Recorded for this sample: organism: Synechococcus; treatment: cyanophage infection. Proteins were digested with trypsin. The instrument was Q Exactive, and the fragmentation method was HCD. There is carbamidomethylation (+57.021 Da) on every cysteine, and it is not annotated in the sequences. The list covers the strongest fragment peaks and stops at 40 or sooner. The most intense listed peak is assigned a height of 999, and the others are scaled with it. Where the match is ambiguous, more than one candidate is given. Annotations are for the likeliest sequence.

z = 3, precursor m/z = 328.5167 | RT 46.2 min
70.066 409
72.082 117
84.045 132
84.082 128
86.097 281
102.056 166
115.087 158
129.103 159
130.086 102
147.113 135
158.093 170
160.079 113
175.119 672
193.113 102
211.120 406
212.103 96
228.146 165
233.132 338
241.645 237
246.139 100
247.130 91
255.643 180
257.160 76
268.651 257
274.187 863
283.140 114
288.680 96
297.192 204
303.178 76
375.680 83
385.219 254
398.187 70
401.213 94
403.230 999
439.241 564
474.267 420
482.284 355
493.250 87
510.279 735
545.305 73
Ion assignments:
- 70.07: P immonium
- 72.08: V immonium
- 84.05: E-H2O immonium
- 102.06: E immonium
- 158.09: y1-NH3
- 175.12: y1
- 193.11: y3-H2O^2
- 211.12: b2-NH3
- 212.10: internal-PN
- 228.15: b2
- 247.13: b5-NH3^2
- 255.64: b5^2
- 257.16: y2-NH3
- 274.19: y2
- 283.14: internal-PNA
- 385.22: y3-H2O
- 403.23: y3
- 439.24: b4
- 474.27: y4
- 482.28: a5
- 493.25: b5-NH3
- 510.28: b5
- 545.31: y5
Proposed peptides:
1. ARPNAAEVR | 99%
Chemical formula: C40H70N16O13
Theoretical neutral mass: 982.5308 Da
Mass error: -2.6 ppm
Cleavages seen: 6 of 8
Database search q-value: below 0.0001